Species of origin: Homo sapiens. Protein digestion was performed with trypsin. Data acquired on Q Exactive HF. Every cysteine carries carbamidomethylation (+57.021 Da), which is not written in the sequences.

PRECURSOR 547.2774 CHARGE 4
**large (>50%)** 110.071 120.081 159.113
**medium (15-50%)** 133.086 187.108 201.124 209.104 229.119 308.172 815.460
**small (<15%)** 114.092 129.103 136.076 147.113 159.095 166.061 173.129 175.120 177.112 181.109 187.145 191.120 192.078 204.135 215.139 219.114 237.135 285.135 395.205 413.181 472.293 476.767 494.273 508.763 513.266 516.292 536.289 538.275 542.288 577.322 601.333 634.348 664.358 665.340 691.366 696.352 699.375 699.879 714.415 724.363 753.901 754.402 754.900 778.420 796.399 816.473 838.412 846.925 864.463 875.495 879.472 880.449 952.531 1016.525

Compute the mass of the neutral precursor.
Neutral mass: 2185.080 Da; formula: (m/z − 1.00728) × 4.

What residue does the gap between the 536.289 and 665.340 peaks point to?
Observed difference: 129.051. Matching residue: glutamate (E). Residue mass: 129.043.

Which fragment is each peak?
mz,ion
175.120,y1
536.289,y4
665.340,y5
778.420,y6
879.472,y7
1016.525,y8
508.763,y8^2
696.352,y11^2
796.399,y13^2
846.925,y14^2
187.108,b2
395.205,b4
494.273,b5
724.363,b7
472.293,y4-CH4SO
601.333,y5-CH4SO
714.415,y6-CH4SO
952.531,y8-CH4SO
476.767,y8-CH4SO^2
664.358,y11-CH4SO^2
838.412,y14-NH3^2
577.322,b6-H2O
159.113,a2
173.129,int VT-CO
181.109,int AH-CO
187.145,int TI-CO
201.124,int VT
209.104,int AH
215.139,int TI
229.119,int DL
237.135,int HV
285.135,int FH
308.172,int VAH
110.071,immonium H
120.081,immonium F

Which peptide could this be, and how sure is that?
SVAHVTEADLFHTIETLM(+15.99)R [0.99]

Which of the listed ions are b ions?
b2, b4, b5 and b7.

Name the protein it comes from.
CCR4-NOT transcription complex subunit 1 (CNOT1, A5YKK6), residues 1775 to 1793.